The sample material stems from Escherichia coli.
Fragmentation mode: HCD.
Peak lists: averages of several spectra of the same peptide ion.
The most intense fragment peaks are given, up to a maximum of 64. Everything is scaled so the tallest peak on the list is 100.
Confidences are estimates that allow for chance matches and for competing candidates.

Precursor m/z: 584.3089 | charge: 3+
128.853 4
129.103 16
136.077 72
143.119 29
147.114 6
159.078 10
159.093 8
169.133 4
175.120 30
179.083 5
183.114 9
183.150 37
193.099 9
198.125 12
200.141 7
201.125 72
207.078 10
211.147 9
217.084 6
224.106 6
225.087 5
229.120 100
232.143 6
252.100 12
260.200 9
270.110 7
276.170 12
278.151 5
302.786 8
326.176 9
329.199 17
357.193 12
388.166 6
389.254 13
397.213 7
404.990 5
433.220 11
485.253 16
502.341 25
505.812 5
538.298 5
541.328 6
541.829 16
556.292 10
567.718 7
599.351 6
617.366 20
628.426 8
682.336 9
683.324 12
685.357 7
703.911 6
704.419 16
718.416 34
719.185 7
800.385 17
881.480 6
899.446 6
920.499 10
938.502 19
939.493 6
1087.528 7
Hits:
- (cam)-LWQASGLGYTDLITR | confident, 99%
Calculated mass: 1749.9050 Da | Explained intensity: 62% | Bonds covered: 11 of 14 | Protein match: D-alanine--D-alanine ligase A (ddlA, P0A6J8) | Taxon: Escherichia coli | Order not shown by the fragments: L1-W2, S5-L7
Peak identities: y1 175.120, y2 276.170, y3 389.254, y4 502.341, y5 617.366, y6 718.416, y7 881.480, y8 938.502, b2 357.193, b3 485.253, b4 556.292, y5-18 599.351, y8-18 920.499, b6-18 682.336, b6-17 683.324, a1 143.119, a2 329.199, internal AS 159.078, internal DL-28 201.125, internal TD 217.084, internal DL 229.120, imm. Y 136.077, imm. W 159.093, y8+i 939.493